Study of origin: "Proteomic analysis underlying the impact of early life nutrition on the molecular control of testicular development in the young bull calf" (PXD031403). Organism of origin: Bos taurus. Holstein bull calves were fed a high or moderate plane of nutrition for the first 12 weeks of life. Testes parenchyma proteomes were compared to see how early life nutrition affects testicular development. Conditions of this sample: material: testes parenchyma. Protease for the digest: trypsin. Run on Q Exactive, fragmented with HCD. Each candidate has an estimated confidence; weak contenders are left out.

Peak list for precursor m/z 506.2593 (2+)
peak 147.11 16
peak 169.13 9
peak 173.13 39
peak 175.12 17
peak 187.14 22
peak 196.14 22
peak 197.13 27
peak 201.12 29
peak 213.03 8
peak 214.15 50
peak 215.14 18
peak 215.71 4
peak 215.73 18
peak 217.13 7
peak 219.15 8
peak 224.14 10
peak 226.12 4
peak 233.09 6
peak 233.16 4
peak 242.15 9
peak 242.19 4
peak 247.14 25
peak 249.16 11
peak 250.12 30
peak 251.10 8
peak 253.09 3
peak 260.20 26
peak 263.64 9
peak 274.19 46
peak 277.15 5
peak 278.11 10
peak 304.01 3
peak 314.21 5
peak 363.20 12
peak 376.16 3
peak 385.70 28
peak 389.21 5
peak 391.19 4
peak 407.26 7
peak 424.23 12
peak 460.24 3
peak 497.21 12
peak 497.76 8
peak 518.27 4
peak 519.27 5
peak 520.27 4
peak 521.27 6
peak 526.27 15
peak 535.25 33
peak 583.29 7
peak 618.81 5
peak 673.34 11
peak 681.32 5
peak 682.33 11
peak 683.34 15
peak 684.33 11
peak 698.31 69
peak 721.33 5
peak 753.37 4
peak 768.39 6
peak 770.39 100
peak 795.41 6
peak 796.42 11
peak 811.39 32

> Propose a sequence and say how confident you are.
TVIYGDTSR
Chance of being right: 99%
Other possibilities: n/a

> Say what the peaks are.
y1	175.12
y3	363.20
y5	535.25
y6	698.31
y7	811.39
b2	201.12
b3	314.21
a2	173.13

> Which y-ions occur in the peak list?
y1, y3, y5, y6 and y7.

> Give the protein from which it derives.
Ig lamda chain variable region (A0A6B9SBN2), residues 49 to 57.